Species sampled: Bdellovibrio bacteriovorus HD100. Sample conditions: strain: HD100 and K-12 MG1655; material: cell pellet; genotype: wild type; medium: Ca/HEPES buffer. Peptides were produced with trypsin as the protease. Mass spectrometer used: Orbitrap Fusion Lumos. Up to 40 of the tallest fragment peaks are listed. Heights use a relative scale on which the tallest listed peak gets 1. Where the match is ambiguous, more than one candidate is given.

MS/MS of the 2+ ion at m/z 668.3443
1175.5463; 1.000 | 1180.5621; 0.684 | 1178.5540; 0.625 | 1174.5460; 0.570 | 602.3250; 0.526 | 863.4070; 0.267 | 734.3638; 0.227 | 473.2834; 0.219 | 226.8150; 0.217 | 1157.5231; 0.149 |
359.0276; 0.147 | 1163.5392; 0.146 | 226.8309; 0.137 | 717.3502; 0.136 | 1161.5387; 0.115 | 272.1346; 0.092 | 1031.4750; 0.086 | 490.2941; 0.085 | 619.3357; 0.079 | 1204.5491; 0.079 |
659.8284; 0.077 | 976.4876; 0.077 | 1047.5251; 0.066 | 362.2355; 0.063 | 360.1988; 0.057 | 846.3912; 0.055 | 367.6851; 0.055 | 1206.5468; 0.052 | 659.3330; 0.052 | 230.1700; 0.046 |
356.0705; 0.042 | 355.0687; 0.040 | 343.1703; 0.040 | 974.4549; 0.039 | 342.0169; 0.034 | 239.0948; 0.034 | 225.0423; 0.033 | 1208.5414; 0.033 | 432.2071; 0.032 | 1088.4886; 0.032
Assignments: y(3)+ (360.20) | y(4)+ (473.28) | y(5)+ (602.33) | y(6)+ (717.35) | y(7)+ (846.39) | y(8)+ (974.45) | b(1)+ (362.24) | b(2)+ (490.29) | b(3)+ (619.34) | b(4)+ (734.36) | b(5)+ (863.41) | b(6)+ (976.49) | b(7)+ (1047.53) | y(2)-NH3+ (272.13) | y(3)-NH3+ (343.17) | precursor-H2O++ (659.33) | precursor-NH3++ (659.83)
Leading candidate: (+304.21)-GQEDELANR, 99%
Molecular formula: C48[13C]7H91N15[15N]2O21
Theoretical neutral mass: 1334.6751 Da
Precursor error: -0.8 ppm
Matched intensity: 33%
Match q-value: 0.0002
Protein's organism: Bdellovibrio bacteriovorus
Observed mass: 1334.674 Da